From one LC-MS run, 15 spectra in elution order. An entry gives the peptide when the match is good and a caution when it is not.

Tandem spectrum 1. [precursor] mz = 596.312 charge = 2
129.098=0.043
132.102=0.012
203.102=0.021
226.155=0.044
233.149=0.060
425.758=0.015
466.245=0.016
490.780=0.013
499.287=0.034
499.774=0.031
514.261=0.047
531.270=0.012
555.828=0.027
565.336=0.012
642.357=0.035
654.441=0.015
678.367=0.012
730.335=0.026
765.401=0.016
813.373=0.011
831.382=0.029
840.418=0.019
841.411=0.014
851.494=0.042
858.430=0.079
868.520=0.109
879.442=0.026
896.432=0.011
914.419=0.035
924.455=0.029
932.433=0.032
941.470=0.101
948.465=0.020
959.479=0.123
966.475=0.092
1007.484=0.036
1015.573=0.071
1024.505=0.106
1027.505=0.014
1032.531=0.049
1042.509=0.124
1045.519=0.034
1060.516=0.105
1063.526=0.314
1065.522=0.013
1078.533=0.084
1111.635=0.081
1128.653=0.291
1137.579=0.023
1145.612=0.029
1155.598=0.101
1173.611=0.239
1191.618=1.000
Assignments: 132.102 -> y1+, 233.149 -> y2+, 678.367 -> y6+, 765.401 -> y7+, 879.442 -> y8+, 966.475 -> y9+, 1063.526 -> y10+, 226.155 -> b2+, 514.261 -> b5+, 642.357 -> b6+, 858.430 -> b8+, 959.479 -> b9+, 948.465 -> y9-H2O+, 1045.519 -> y10-H2O+, 840.418 -> b8-H2O+, 841.411 -> b8-NH3+, 941.470 -> b9-H2O+, 1042.509 -> b10-H2O+, 1191.618 -> p+
Possible peptides:
  KPSNSKSETTL: very strong, 99%
Modified residues: none
Elemental formula: C49H86N14O20
Intensity explained: 55%
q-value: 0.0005

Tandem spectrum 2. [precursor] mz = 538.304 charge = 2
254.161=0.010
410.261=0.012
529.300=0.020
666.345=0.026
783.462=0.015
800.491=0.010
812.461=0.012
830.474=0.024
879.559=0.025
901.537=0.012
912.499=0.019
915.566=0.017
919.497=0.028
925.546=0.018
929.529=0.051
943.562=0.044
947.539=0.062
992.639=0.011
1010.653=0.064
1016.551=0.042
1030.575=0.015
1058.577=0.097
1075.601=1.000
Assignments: 666.345 -> y6+, 919.497 -> y8+, 254.161 -> b2+, 410.261 -> b3+, 800.491 -> b7+, 929.529 -> b8+, 783.462 -> b7-NH3+, 912.499 -> b8-NH3+, 901.537 -> a8+, 529.300 -> p-H2O++, 1075.601 -> p+
Possible peptides:
  RPRPPPVEQ: strong, 90%
Modified residues: none
Elemental formula: C47H78N16O13
Intensity explained: 74%
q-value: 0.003

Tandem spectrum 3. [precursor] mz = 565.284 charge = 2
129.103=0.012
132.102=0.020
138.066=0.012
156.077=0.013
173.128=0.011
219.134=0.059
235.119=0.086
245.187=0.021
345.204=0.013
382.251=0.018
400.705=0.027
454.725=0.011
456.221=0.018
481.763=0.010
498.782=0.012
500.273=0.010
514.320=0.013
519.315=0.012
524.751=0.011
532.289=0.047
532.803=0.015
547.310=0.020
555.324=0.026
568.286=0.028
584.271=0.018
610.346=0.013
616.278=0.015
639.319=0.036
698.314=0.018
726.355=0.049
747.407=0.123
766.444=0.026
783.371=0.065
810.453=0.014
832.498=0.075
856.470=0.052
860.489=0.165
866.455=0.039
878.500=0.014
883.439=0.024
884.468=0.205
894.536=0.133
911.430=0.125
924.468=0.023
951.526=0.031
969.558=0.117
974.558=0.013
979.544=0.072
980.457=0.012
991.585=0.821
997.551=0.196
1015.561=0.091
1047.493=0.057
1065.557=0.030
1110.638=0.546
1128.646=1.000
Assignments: 132.102 -> y1+, 219.134 -> y2+, 568.286 -> b5+, 639.319 -> b6+, 726.355 -> b7+, 783.371 -> b8+, 911.430 -> b9+, 456.221 -> b9++, 980.457 -> b10-H2O+, 883.439 -> a9+
Possible peptides:
  APRQDASGQSL: strong, 90%
Modified residues: none
Elemental formula: C45H76N16O18
Intensity explained: 9%
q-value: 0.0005
Probably mixed in: HPKRPMHIL [z=2] - 235.119 -> b2+, 245.187 -> y2+, 519.315 -> b4+, 747.407 -> b6+, 766.444 -> y6+, 884.468 -> b7+, 894.536 -> y7+, 991.585 -> y8+, 997.551 -> b8+

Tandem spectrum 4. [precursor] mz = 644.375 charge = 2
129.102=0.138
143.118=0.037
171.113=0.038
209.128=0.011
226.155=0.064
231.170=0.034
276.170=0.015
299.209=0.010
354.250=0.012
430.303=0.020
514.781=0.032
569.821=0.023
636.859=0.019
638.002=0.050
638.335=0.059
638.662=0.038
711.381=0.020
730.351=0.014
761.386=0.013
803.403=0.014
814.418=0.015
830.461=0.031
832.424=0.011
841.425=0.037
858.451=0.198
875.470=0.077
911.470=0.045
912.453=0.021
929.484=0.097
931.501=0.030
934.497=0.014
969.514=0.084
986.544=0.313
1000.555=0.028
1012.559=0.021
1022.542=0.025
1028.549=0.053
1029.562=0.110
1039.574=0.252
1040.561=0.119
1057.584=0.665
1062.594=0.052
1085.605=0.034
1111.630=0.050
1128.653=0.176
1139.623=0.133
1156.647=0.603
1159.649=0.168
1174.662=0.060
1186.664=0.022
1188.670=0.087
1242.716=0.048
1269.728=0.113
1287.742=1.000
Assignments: 231.170 -> y2+, 430.303 -> y4+, 934.497 -> y8+, 1062.594 -> y9+, 1159.649 -> y10+, 226.155 -> b2+, 354.250 -> b3+, 711.381 -> b6+, 858.451 -> b7+, 986.544 -> b8+, 1057.584 -> b9+, 1156.647 -> b10+, 209.128 -> b2-NH3+, 841.425 -> b7-NH3+, 969.514 -> b8-NH3+, 1039.574 -> b9-H2O+, 1040.561 -> b9-NH3+, 1139.623 -> b10-NH3+, 569.821 -> b10-H2O++, 1128.653 -> a10+, 1287.742 -> p+, 143.118 -> int(AV-CO), 171.113 -> int(AV), 276.170 -> int(FK), 299.209 -> int(KAV), 730.351 -> int(PKENNF)
Possible peptides:
  KPKENNFKAVL: very strong, 99%
Modified residues: none
Elemental formula: C59H98N16O16
Intensity explained: 75%
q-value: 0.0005

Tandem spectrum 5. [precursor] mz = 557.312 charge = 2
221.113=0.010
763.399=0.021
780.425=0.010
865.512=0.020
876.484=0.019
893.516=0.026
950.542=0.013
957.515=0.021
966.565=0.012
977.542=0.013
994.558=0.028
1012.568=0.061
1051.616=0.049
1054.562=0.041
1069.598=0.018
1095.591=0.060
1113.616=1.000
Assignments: 221.113 -> y2+, 957.515 -> y8+, 780.425 -> b6+, 893.516 -> b7+, 994.558 -> b8+, 763.399 -> b6-NH3+, 876.484 -> b7-NH3+, 865.512 -> a7+, 966.565 -> a8+, 1113.616 -> p+
Possible peptides:
  RPRPSWITT: strong, 90%
Modified residues: none
Elemental formula: C50H80N16O13
Intensity explained: 82%
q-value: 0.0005

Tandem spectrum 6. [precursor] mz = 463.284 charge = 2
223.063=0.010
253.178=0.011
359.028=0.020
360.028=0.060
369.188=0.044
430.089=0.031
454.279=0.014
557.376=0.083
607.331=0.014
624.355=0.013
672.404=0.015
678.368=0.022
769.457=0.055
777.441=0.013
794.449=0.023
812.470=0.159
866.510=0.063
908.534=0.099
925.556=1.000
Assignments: 557.376 -> y5+, 672.404 -> y6+, 769.457 -> y7+, 369.188 -> b3+, 624.355 -> b5+, 607.331 -> b5-NH3+, 678.368 -> b6-NH3+, 777.441 -> b7-NH3+, 454.279 -> p-H2O++, 925.556 -> p+
Possible peptides:
  RPDVRAVL: strong, 95%
Modified residues: none
Elemental formula: C40H72N14O11
Intensity explained: 73%
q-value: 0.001

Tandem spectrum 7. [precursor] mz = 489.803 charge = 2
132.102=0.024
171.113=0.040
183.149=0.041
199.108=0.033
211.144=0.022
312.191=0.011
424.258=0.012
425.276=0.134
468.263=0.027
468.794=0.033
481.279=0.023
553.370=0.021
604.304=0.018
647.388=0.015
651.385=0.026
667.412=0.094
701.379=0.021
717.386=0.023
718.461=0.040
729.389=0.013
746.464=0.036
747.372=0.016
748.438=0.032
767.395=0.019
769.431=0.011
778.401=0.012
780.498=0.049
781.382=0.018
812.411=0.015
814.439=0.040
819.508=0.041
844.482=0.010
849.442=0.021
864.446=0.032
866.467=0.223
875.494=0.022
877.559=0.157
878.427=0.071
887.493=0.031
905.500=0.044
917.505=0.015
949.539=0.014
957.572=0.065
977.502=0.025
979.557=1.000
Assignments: 132.102 -> y1+, 425.276 -> y4+, 553.370 -> y5+, 667.412 -> y6+, 780.498 -> y7+, 877.559 -> y8+, 199.108 -> b2+, 312.191 -> b3+, 651.385 -> b6+, 748.438 -> b7+, 424.258 -> b8++, 171.113 -> a2+, 647.388 -> int(PINKPP)
Possible peptides:
  TPINKPPVL: very strong, 99%
Modified residues: none
Elemental formula: C46H79N11O12
Intensity explained: 24%
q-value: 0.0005

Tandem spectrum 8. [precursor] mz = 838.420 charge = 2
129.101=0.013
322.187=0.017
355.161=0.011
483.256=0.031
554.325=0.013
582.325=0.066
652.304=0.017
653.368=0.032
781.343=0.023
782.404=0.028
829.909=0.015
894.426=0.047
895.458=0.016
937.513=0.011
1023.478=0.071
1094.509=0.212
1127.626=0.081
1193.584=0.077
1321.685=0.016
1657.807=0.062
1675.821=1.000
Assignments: 322.187 -> y2+, 652.304 -> y5+, 781.343 -> y6+, 894.426 -> y7+, 1023.478 -> y8+, 1094.509 -> y9+, 1193.584 -> y10+, 1321.685 -> y11+, 355.161 -> b3+, 483.256 -> b4+, 582.325 -> b5+, 653.368 -> b6+, 782.404 -> b7+, 829.909 -> p-NH3++, 1675.821 -> p+
Possible peptides:
  (pyro)-QKDKVAELENSEFR: very strong, 99%
Modified residues: cyclisation to pyroglutamate on the N-terminus
Elemental formula: C72H114N20O26
Intensity explained: 89%
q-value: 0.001

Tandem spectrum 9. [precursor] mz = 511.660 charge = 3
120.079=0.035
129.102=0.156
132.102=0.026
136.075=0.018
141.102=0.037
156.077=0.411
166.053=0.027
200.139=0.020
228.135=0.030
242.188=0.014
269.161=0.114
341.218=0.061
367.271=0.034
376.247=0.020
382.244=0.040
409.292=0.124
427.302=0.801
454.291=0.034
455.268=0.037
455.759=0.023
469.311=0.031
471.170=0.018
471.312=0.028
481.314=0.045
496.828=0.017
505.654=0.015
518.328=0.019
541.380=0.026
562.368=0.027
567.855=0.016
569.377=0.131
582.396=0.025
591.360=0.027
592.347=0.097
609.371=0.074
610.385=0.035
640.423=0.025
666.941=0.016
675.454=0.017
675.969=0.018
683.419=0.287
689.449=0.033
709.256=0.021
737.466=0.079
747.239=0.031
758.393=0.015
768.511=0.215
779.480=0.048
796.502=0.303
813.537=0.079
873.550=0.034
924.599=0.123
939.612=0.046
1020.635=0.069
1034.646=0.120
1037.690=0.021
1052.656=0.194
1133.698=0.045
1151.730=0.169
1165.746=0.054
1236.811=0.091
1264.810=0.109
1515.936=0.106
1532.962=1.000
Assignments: 156.077 -> y1+, 269.161 -> y2+, 382.244 -> y3+, 481.314 -> y4+, 609.371 -> y5+, 737.466 -> y6+, 569.377 -> b5+, 683.419 -> b6+, 796.502 -> b7+, 924.599 -> b8+, 1052.656 -> b9+, 1151.730 -> b10+, 1264.810 -> b11+, 689.449 -> b12++, 592.347 -> y5-NH3+, 779.480 -> b7-NH3+, 454.291 -> b8-NH3++, 1034.646 -> b9-H2O+, 567.855 -> b10-NH3++, 541.380 -> a5+, 768.511 -> a7+, 1236.811 -> a11+, 505.654 -> p-H2O+++, 1532.962 -> p+, 200.139 -> int(NL-CO), 228.135 -> int(NL), 242.188 -> int(LK), 341.218 -> int(QVI), 469.311 -> int(LKQV)
Possible peptides:
  LRSLVNLKQVIIH: very strong, 99%
Modified residues: none
Elemental formula: C70H125N21O17
Intensity explained: 65%
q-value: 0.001

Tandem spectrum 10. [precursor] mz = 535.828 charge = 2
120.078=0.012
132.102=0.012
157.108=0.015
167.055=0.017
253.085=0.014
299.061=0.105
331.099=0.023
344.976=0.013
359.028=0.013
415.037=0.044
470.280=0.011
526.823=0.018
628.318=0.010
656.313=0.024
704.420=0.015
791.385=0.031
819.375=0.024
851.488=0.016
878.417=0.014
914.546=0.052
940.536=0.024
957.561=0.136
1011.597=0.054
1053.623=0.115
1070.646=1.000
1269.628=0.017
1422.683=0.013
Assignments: 132.102 -> y1+, 914.546 -> y8+, 470.280 -> b8++, 704.420 -> b6-NH3+, 851.488 -> b7-NH3+, 526.823 -> p-H2O++, 1070.646 -> p+, 120.078 -> immonium F
Possible peptides:
  RPTLPRFAL: strong, 90%
Modified residues: none
Elemental formula: C50H83N15O11
Intensity explained: 62%
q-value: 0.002

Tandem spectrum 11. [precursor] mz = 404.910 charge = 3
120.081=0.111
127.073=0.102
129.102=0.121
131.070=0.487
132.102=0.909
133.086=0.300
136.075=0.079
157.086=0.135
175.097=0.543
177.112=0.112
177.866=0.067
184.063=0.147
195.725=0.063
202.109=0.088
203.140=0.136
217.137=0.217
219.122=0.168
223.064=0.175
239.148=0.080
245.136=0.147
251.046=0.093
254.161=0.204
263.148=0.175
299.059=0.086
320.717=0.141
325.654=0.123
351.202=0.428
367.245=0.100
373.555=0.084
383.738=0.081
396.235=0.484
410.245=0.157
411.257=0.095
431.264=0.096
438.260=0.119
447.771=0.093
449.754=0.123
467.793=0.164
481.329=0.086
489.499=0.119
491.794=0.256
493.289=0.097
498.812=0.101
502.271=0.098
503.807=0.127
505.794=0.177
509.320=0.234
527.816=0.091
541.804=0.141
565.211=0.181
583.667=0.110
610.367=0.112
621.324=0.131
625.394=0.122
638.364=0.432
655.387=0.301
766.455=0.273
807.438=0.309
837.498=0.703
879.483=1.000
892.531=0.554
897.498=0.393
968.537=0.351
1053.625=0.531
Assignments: 132.102 -> y1+, 203.140 -> y2+, 254.161 -> b2+, 396.235 -> b4+, 509.320 -> b5+, 638.364 -> b6+, 766.455 -> b7+, 897.498 -> b8+, 505.794 -> b9++, 879.483 -> b8-H2O+, 481.329 -> a5+, 610.367 -> a6+, 502.271 -> int(LEKM)
Possible peptides:
  RPAALEKMIAL: very strong, 99%
Modified residues: none
Elemental formula: C54H97N15O14S
Intensity explained: 32%
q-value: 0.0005

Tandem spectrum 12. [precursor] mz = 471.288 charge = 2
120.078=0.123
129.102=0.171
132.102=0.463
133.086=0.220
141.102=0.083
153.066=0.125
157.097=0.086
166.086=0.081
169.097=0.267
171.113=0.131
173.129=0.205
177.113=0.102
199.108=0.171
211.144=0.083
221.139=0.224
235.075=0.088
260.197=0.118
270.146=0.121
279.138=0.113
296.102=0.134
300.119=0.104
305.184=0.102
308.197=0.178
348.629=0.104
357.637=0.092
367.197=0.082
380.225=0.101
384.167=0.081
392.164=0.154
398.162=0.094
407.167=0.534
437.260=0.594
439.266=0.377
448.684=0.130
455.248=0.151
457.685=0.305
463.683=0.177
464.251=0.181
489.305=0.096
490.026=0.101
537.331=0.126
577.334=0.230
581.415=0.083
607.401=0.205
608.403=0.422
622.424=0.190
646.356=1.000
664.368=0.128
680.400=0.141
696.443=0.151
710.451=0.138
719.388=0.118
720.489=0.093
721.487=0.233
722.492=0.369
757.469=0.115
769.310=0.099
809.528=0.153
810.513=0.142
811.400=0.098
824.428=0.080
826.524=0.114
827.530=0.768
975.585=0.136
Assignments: 132.102 -> y1+, 260.197 -> y2+, 757.469 -> y7+, 300.119 -> b3+, 664.368 -> b7-H2O+, 157.097 -> a2+
Possible peptides:
  SPDVGLLKL: moderate, 65%
  anything else: very weak, 35%
Probably mixed in: TPAPPLSM(ox)L [z=2] - 199.108 -> b2+, 270.146 -> b3+, 279.138 -> y2+, 367.197 -> b4+, 464.251 -> b5+, 577.334 -> b6+, 811.400 -> b8+

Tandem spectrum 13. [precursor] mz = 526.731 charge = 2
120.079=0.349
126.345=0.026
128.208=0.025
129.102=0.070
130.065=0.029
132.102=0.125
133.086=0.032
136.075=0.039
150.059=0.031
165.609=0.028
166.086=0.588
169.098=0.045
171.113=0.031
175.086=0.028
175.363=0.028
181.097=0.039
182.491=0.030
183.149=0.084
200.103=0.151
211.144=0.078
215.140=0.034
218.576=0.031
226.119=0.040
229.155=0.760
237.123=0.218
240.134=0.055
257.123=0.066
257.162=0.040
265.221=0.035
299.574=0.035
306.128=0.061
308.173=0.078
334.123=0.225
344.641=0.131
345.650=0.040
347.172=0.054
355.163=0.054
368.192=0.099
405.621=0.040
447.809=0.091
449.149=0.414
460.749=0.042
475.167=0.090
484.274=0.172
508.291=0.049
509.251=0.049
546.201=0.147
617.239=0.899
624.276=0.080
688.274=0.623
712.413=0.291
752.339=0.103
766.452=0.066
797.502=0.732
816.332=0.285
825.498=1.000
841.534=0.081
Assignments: 166.086 -> y1+, 237.123 -> y2+, 334.123 -> b2+, 449.149 -> b3+, 546.201 -> b4+, 617.239 -> b5+, 688.274 -> b6+, 816.332 -> b7+, 347.172 -> y3-H2O+, 624.276 -> b6-CH4SO+, 752.339 -> b7-CH4SO+, 306.128 -> a2+, 169.098 -> int(PA), 200.103 -> int(AQ), 240.134 -> int(PAA), 355.163 -> int(DPAA), 368.192 -> int(PAAQ), 120.079 -> immonium F
Possible peptides:
  M(ox)WDPAAQAF: very strong, 99%
Modified residues: oxidation on M1
Elemental formula: C48H65N11O14S
Intensity explained: 49%
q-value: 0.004

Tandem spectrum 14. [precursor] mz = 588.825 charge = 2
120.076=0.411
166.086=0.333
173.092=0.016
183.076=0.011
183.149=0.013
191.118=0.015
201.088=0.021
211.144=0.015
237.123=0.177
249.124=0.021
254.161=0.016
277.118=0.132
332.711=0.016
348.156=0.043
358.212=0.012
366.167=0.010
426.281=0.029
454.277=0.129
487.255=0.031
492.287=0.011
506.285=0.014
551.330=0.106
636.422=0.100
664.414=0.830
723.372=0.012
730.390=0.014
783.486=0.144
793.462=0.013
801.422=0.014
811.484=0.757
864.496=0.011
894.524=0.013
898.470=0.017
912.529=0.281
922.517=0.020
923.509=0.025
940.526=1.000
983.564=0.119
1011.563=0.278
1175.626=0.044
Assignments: 166.086 -> y1+, 237.123 -> y2+, 366.167 -> y3+, 723.372 -> y6+, 254.161 -> b2+, 454.277 -> b4+, 551.330 -> b5+, 664.414 -> b6+, 332.711 -> b6++, 811.484 -> b7+, 940.526 -> b8+, 1011.563 -> b9+, 506.285 -> b9++, 348.156 -> y3-H2O+, 922.517 -> b8-H2O+, 426.281 -> a4+, 636.422 -> a6+, 783.486 -> a7+, 912.529 -> a8+, 983.564 -> a9+, 173.092 -> int(EA-CO), 183.076 -> int(EA-H2O), 183.149 -> int(LP-CO), 201.088 -> int(EA), 211.144 -> int(LP), 249.124 -> int(FE-CO), 277.118 -> int(FE), 358.212 -> int(PLF), 487.255 -> int(PLFE)
Possible peptides:
  RPSLPLFEAF: very strong, 99%
Modified residues: none
Elemental formula: C57H85N13O14
Intensity explained: 89%
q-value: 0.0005

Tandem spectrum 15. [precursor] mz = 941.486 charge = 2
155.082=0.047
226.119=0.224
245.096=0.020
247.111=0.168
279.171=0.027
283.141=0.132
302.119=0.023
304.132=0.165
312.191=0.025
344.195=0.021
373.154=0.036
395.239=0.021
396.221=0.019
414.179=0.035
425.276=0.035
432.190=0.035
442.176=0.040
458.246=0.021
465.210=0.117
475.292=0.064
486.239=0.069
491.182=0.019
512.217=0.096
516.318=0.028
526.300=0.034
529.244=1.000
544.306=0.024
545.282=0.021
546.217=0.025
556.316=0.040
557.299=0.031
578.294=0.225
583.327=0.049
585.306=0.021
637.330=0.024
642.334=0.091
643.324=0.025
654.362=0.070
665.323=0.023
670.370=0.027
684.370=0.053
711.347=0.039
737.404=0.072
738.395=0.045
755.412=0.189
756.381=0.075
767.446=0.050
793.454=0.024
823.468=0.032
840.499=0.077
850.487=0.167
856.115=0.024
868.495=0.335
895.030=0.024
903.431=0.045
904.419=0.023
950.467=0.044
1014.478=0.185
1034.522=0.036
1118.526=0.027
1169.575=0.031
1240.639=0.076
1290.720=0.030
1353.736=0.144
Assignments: 247.111 -> y2+, 304.132 -> y3+, 432.190 -> y4+, 529.244 -> y5+, 642.334 -> y6+, 1014.478 -> y10+, 312.191 -> b3+, 425.276 -> b4+, 556.316 -> b5+, 684.370 -> b6+, 755.412 -> b7+, 868.495 -> b8+, 1240.639 -> b12+, 1353.736 -> b13+, 414.179 -> y4-H2O+, 512.217 -> y5-NH3+, 737.404 -> b7-H2O+, 850.487 -> b8-H2O+, 840.499 -> a8+, 155.082 -> int(GP), 226.119 -> int(PQ), 245.096 -> int(PM(ox)), 283.141 -> int(PQG), 302.119 -> int(PM(ox)G), 373.154 -> int(PM(ox)GA), 396.221 -> int(LPQG), 486.239 -> int(PM(ox)GAL), 583.327 -> int(PLLMQ), 654.362 -> int(PLLMQA)
Possible peptides:
  TPLLMQALPM(ox)GALPQGPM: very strong, 99%
Modified residues: oxidation on M10
Elemental formula: C83H140N20O23S3
Intensity explained: 73%
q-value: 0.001

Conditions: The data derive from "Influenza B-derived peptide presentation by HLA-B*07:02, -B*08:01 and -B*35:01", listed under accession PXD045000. Taxon: Homo sapiens. Sample details: strain: C1R.B*07:02; material: B-lymphoblastoid cells; genotype: transfected with HLA-B*07:02; treatment: uninfected; extract: HLA class I peptides immunopurified with W6/32 antibody; fraction: pool 5. The peptides went into the measurement without being digested by a protease. Acquisition was done on Q Exactive.